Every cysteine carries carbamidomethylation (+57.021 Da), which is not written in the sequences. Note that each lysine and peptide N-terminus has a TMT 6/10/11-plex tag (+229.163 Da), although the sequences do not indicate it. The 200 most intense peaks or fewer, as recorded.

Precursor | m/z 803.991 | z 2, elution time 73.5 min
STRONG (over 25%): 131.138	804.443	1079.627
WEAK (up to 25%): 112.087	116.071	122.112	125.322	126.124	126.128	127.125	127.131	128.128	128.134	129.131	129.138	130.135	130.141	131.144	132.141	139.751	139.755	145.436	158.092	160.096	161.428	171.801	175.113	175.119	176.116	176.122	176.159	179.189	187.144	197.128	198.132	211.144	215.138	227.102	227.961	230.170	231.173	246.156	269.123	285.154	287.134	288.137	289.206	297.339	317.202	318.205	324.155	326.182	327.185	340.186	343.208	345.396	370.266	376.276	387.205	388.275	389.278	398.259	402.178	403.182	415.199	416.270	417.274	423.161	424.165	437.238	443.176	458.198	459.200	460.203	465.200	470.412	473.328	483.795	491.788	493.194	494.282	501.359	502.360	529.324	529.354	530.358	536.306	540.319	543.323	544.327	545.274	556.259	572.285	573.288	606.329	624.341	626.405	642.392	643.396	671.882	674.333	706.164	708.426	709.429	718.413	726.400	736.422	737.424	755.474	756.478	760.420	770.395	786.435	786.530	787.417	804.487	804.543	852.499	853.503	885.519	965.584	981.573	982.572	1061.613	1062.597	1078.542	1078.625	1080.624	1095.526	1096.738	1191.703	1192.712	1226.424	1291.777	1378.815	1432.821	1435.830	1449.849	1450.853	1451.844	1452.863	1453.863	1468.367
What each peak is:
m/z 175.119: y1 +R
m/z 246.156: y2 +A
m/z 343.208: y3 +P
m/z 543.323: y5 +SL
m/z 642.392: y6 +V
m/z 755.474: y7 +L
m/z 981.573: y9 +PE
m/z 1078.625: y10 +P
m/z 1191.703: y11 +L
m/z 317.202: b1 +S
m/z 416.270: b2 +V
m/z 529.354: b3 +L
m/z 626.405: b4 +P
m/z 852.499: b6 +PE
m/z 965.584: b7 +L
m/z 158.092: y1-NH3
m/z 326.182: y3-NH3
m/z 398.259: b2-H2O
m/z 289.206: a1
m/z 388.275: a2
m/z 501.359: a3
m/z 211.144: LP internal
m/z 227.102: PE internal
m/z 324.155: PPE internal
m/z 340.186: PEL internal
m/z 437.238: LPPE internal
m/z 536.306: PPELV internal
m/z 112.087: immonium R-NH3
m/z 230.170: cleaved tag
m/z 126.124: tag reporter
m/z 126.128: tag reporter
m/z 127.125: tag reporter
m/z 127.131: tag reporter
m/z 128.128: tag reporter
m/z 128.134: tag reporter
m/z 129.131: tag reporter
m/z 129.138: tag reporter
m/z 130.135: tag reporter
m/z 130.141: tag reporter
m/z 131.138: tag reporter
m/z 131.144: tag reporter
m/z 132.141: tag reporter isotope
m/z 176.122: y1 isotope
m/z 231.173: cleaved tag isotope
m/z 318.205: b1 isotope
m/z 327.185: y3-NH3 isotope
m/z 389.278: a2 isotope
m/z 417.274: b2 isotope
m/z 502.360: a3 isotope
m/z 530.358: b3 isotope
m/z 756.478: y7 isotope
m/z 853.503: b6 isotope
m/z 982.572: y9 isotope
Best hit: SVLPPELVSLPAR
ID confidence: 0.99
Also possible: n/a
Mods: only the fixed ones
Calculated monoisotopic mass: 1605.9657 Da
Intensity explained: 48%
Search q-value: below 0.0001
Protein's organism: Drosophila melanogaster
Observed mass: 1605.967 Da

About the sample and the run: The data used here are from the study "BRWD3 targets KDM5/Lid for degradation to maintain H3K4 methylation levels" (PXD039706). Source organism: Drosophila melanogaster. Conditions of this sample: material: embryos; time: 18-24 h after egg laying; extract: anti-HA immunoprecipitation; mixed conditions: BRWD3-HA IP and Oregon-R control IP, 3 replicates each. The proteins had been digested by trypsin. Instrument: Orbitrap Fusion; fragmentation: HCD.